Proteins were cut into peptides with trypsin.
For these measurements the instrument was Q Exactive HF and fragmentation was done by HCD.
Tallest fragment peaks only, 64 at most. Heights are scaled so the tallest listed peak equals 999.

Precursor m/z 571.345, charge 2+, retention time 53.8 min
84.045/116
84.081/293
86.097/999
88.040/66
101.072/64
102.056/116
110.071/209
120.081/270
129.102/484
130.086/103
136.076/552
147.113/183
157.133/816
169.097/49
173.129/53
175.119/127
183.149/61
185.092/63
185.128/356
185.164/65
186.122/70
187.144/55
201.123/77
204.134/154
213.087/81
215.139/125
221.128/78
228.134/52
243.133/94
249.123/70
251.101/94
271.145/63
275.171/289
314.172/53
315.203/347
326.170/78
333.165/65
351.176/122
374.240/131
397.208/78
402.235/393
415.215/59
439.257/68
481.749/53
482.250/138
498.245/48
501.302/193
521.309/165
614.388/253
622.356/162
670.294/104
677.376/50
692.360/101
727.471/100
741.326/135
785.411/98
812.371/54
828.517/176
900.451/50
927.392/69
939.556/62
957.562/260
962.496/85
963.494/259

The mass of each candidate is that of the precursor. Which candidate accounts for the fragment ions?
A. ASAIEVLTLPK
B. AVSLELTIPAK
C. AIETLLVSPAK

(C)

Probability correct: 99%
Marked peaks: 84.045 imm E-H2O, 84.081 imm K-NH3, 86.097 imm L/I, 102.056 imm E, 129.102 y1-H2O, 130.086 y1-NH3, 147.113 y1, 157.133 a2, 169.097 internal PA, 185.092 internal SP, 185.128 b2, 187.144 internal TL-CO, 201.123 y2-NH3, 215.139 internal TL, 243.133 internal IE, 314.172 b3, 315.203 y3, 397.208 b4-H2O, 402.235 y4, 415.215 b4, 501.302 y5, 614.388 y6, 727.471 y7, 828.517 y8, 939.556 y9-H2O, 957.562 y9
Looks chimeric with: NVHFGDAADYTFVAGK [z=3] - 204.134 y2, 275.171 y3, 351.176 b3, 374.240 y4, 498.245 b4, 521.309 y5, 622.356 y6, 670.294 b6, 812.371 b8, 900.451 y8, 927.392 b9